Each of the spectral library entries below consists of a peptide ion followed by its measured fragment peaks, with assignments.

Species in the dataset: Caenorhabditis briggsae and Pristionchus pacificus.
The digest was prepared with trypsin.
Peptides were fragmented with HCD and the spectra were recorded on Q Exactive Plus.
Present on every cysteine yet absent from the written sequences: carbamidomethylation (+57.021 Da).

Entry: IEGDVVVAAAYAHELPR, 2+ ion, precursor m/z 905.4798
peak(133.074, 4) / peak(175.119, 5) = y1
peak(199.144, 4) = int. VV / peak(213.159, 4)
peak(215.139, 12) = a2 / peak(243.134, 20) = b2
peak(244.166, 3) / peak(272.126, 10) = int. GDV
peak(272.172, 25) = y2 / peak(300.155, 4) = b3
peak(302.098, 12) = int. EGD / peak(355.161, 6)
peak(371.192, 11) = int. GDVV / peak(373.173, 8)
peak(383.155, 8) / peak(385.256, 15) = y3
peak(401.167, 24) = int. EGDV / peak(415.183, 32) = b4
peak(454.231, 3) / peak(468.246, 4)
peak(469.231, 5) / peak(470.262, 5)
peak(472.243, 4) / peak(482.226, 8)
peak(484.279, 4) / peak(486.257, 22)
peak(496.237, 5) = b5-H2O / peak(500.236, 30)
peak(514.244, 26) / peak(549.791, 5) = y10++
peak(568.300, 7) / peak(581.294, 4)
peak(585.328, 11) = a6 / peak(595.306, 5) = b6-H2O
peak(599.310, 22) / peak(599.824, 5)
peak(613.319, 31) = b6 / peak(648.858, 11) = y12++
peak(651.358, 19) = y5 / peak(667.366, 4)
peak(670.342, 7) / peak(684.363, 8)
peak(698.394, 6) = y13++ / peak(712.388, 11) = b7
peak(722.395, 22) = y6 / peak(741.378, 5)
peak(755.396, 6) / peak(783.424, 7) = b8
peak(784.419, 16) = y15++ / peak(826.430, 3)
peak(848.940, 7) = y16++ / peak(854.461, 7) = b9
peak(885.458, 35) = y7 / peak(896.467, 4) = p-H2O++
peak(925.503, 5) = b10 / peak(956.496, 45) = y8
peak(1027.533, 65) = y9 / peak(1098.570, 100) = y10
peak(1197.638, 88) = y11 / peak(1296.707, 54) = y12
peak(1395.774, 7) = y13 / peak(1425.702, 5) = b14
peak(1538.786, 6) = b15 / peak(1567.830, 7) = y15
Est. probability: 0.99

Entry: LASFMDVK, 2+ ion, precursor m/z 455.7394
peak(67.494, 2) / peak(67.498, 6)
peak(70.066, 4) / peak(72.082, 4) = Imm-V
peak(84.081, 7) = Imm-K-NH3 / peak(86.097, 100) = Imm-L/I
peak(88.040, 1) = Imm-D / peak(96.464, 1)
peak(99.044, 3) / peak(102.055, 2)
peak(104.053, 1) = Imm-M / peak(105.034, 3)
peak(110.072, 1) / peak(116.017, 1)
peak(120.081, 14) = Imm-F / peak(129.103, 10) = y1-H2O
peak(130.087, 5) = y1-NH3 / peak(133.043, 4)
peak(134.993, 4) / peak(136.076, 4)
peak(141.102, 1) / peak(143.118, 3)
peak(144.012, 1) / peak(147.113, 11) = y1
peak(150.988, 2) / peak(157.134, 47) = a2
peak(159.077, 1) = int. AS / peak(185.129, 27) = b2
peak(201.124, 2) / peak(207.113, 4) = int. SF-CO
peak(228.171, 1) = y2-H2O / peak(235.108, 6) = int. SF
peak(246.181, 16) = y2 / peak(247.076, 1) = int. MD
peak(258.146, 2) / peak(263.084, 3)
peak(267.151, 1) / peak(272.162, 2) = b3
peak(276.155, 1) / peak(280.112, 5)
peak(308.107, 1) / peak(316.004, 3)
peak(317.005, 3) / peak(361.209, 3) = y3
peak(390.193, 1) = y7-H2O++ / peak(394.144, 2) = int. FMD
peak(425.216, 1) / peak(439.220, 2)
peak(446.732, 2) = p-H2O++ / peak(481.177, 5) = int. SFMD
peak(492.250, 5) = y4 / peak(529.261, 2)
peak(552.233, 1) / peak(580.242, 1)
peak(639.317, 4) = y5 / peak(667.328, 2)
peak(726.349, 31) = y6 / peak(741.353, 1)
peak(779.378, 3) = y7-H2O / peak(797.387, 16) = y7
Est. probability: 0.99

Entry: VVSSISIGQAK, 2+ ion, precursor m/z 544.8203
peak(84.045, 2) = Imm-Q-NH3 / peak(84.082, 3) = Imm-K-NH3
peak(86.097, 30) = Imm-L/I / peak(87.056, 4)
peak(98.946, 3) / peak(102.055, 3)
peak(110.072, 3) / peak(120.081, 3)
peak(128.107, 8) / peak(129.102, 5) = y1-H2O
peak(133.061, 2) / peak(136.076, 5)
peak(147.113, 6) = y1 / peak(161.092, 3)
peak(171.149, 100) = a2 / peak(173.128, 5)
peak(175.071, 3) = int. SS / peak(175.119, 4)
peak(183.113, 3) / peak(187.108, 4) = int. VS
peak(187.144, 2) / peak(189.087, 2)
peak(197.129, 2) / peak(199.144, 50) = b2
peak(201.124, 6) = y2-NH3 / peak(215.139, 4)
peak(218.151, 4) = y2 / peak(225.123, 4)
peak(229.118, 5) / peak(251.176, 2)
peak(262.151, 5) / peak(270.144, 5)
peak(286.177, 4) = b3 / peak(300.156, 3)
peak(355.196, 4) = b4-H2O / peak(357.177, 2)
peak(369.215, 2) / peak(373.209, 2) = b4
peak(379.712, 7) / peak(401.208, 4)
peak(403.231, 12) = y4 / peak(513.283, 3)
peak(516.316, 4) = y5 / peak(526.330, 4)
peak(535.812, 3) = p-H2O++ / peak(537.287, 3)
peak(539.935, 5) / peak(572.809, 2)
peak(603.347, 24) = y6 / peak(608.323, 2)
peak(661.363, 2) / peak(672.847, 3)
peak(675.323, 2) / peak(716.432, 7) = y7
peak(758.417, 6) / peak(803.463, 10) = y8
peak(845.458, 4) / peak(846.441, 2)
peak(872.488, 3) = y9-H2O / peak(873.464, 2) = y9-NH3
peak(890.495, 77) = y9 / peak(902.525, 3)
peak(974.476, 2) / peak(989.568, 5) = y10
Est. probability: 0.99

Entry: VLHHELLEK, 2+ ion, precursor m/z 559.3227
peak(84.045, 7) = Imm-E-H2O / peak(84.081, 28) = Imm-K-NH3
peak(86.097, 40) = Imm-L/I / peak(96.464, 4)
peak(96.469, 5) / peak(101.072, 7)
peak(102.055, 14) = Imm-E / peak(110.072, 48) = Imm-H
peak(127.087, 4) / peak(129.103, 43) = y1-H2O
peak(130.087, 14) = y1-NH3 / peak(136.076, 7)
peak(147.113, 44) = y1 / peak(175.120, 13)
peak(185.165, 24) = a2 / peak(197.130, 5)
peak(201.124, 10) / peak(213.160, 8) = b2
peak(215.140, 10) / peak(225.099, 4)
peak(229.118, 15) / peak(240.135, 6)
peak(258.144, 17) = y2-H2O / peak(262.152, 5)
peak(275.126, 5) = int. HH / peak(276.156, 13) = y2
peak(303.179, 6) / peak(308.118, 4)
peak(319.076, 4) / peak(332.209, 4) = b3-H2O
peak(350.219, 26) = b3 / peak(384.717, 4) = y6++
peak(385.219, 5) / peak(389.242, 7) = y3
peak(444.249, 6) / peak(453.246, 100) = y7++
peak(486.267, 5) = b8++ / peak(502.328, 6) = y4
peak(509.787, 21) = y8++ / peak(530.217, 4)
peak(530.721, 6) / peak(539.246, 5)
peak(545.233, 4) / peak(547.284, 4)
peak(549.759, 8) / peak(550.251, 5)
peak(551.274, 16) / peak(616.332, 7) = b5
peak(630.338, 5) / peak(631.371, 9) = y5
peak(673.366, 7) / peak(675.345, 4)
peak(715.360, 4) / peak(729.407, 13) = b6
peak(746.391, 4) / peak(759.387, 4)
peak(760.379, 4) / peak(768.425, 41) = y6
peak(774.411, 6) / peak(842.504, 7)
peak(887.493, 4) / peak(891.444, 7)
peak(905.484, 19) = y7 / peak(971.534, 9) = b8
Est. probability: 0.99